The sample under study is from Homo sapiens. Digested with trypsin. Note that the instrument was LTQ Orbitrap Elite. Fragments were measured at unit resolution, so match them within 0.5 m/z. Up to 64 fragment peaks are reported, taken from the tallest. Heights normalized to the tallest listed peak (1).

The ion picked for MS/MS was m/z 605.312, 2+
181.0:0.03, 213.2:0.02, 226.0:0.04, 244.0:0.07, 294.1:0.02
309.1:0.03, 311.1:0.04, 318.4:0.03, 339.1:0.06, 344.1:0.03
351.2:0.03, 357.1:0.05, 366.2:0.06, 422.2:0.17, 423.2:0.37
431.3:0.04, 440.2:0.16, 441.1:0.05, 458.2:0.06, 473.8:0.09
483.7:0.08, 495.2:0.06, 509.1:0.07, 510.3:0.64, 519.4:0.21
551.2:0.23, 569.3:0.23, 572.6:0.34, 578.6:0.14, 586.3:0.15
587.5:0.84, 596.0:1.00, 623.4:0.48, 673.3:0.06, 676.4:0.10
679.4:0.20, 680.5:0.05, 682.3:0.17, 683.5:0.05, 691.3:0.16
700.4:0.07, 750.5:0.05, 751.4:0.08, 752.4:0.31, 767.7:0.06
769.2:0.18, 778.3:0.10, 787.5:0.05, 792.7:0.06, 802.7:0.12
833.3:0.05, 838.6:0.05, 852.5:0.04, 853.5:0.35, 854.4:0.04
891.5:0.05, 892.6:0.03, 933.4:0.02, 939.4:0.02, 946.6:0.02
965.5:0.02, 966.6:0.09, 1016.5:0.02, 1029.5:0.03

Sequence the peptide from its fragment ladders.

In neutral form, the 2+ precursor at m/z 605.312 has a mass of 1208.609 Da.

y series, C-terminal end first, starting from the mass of water plus a proton (19.018):
y? 309.1: +290.1 = a gap of unknown composition
y? 366.2: +57.1 = G
y? 423.2: +57.0 = G
y? 510.3: +87.1 = S
y? 623.4: +113.1 = L/I
y? 752.4: +129.0 = E
y? 853.5: +101.1 = T
y? 966.6: +113.1 = L/I
The last y ion falls 243.0 short of MH+, which corresponds to a gap that could be D + K/Q, or E + N, or G + W, or R + S

b ions, from the N-terminus, starting at a proton (1.007):
b2 244.0: +243.0 = a gap that could be D + K/Q, or E + N, or G + W, or R + S
b3 357.1: +113.1 = L/I
b4 458.2: +101.1 = T
b6 700.4: +242.2 = a gap that could be E + L/I, or K/Q + N
b7 787.5: +87.1 = S
b? 1029.5: +242.0 = a gap that could be E + L/I, or K/Q + N
Delta mass, final b ion to full peptide (MH+ minus water): 162.1 = a gap of unknown composition

b 1029.5 plus y 309.1 differs from the neutral mass plus two protons by 128.0 = K/Q

Result: [243.0]LTELSGG(K/Q)[162.1], incomplete where a mass is shown. Read L as L or I.

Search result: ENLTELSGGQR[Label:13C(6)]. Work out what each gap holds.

243.0 Da is EN, whose residues add up to 243.086.
162.1 Da is R[Label:13C(6)], whose residues add up to 162.121.
The whole peptide comes to 1208.609 Da, against 1208.609 measured.

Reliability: 99%
Identified fragments: 309.1 (y2) | 366.2 (y3) | 423.2 (y4) | 510.3 (y5) | 623.4 (y6) | 752.4 (y7) | 853.5 (y8) | 966.6 (y9) | 244.0 (b2) | 357.1 (b3) | 458.2 (b4) | 700.4 (b6) | 787.5 (b7) | 1029.5 (b10) | 226.0 (b2-H2O) | 339.1 (b3-H2O) | 440.2 (b4-H2O) | 569.3 (b5-H2O) | 682.3 (b6-H2O) | 596.0 (p-H2O++) | 854.4 (y8 isotope)